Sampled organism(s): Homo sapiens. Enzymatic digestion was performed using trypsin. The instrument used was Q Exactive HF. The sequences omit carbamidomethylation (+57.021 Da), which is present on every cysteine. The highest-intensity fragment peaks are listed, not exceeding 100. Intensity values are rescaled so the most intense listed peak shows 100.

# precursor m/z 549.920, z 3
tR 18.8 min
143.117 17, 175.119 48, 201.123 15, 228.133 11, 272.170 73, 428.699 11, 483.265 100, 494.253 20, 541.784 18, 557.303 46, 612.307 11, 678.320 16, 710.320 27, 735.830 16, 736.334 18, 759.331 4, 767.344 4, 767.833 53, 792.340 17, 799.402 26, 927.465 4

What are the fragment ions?
y1 at 175.12 | y2 at 272.17 | y4 at 483.27 | y5 at 612.31 | y6 at 759.33 | y7(2+) at 428.70 | y11(2+) at 710.32 | y12(2+) at 767.83 | b6 at 792.34 | y11-64(2+) at 678.32 | y12-64(2+) at 735.83 | a2 at 201.12 | y12-64(2+) isotope at 736.33

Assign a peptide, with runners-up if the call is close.
LDN[Deamidated]RYQ[Deamidated]PM[Oxidation]EPNPR 0.85; alternatively LDN[Deamidated]RYQ[Deamidated]P[Oxidation]MEPNPR 0.10
These differ only in where the modification sits.

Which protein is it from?
Myeloperoxidase (MPO, P05164), residues 512 to 524.

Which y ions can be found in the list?
y1, y2, y4, y5, y6, y7, y11 and y12.

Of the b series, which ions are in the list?
b6.

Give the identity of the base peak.
For m/z 483.265, the assignment is y4: the last 4 residues (PNPR), charge 1+.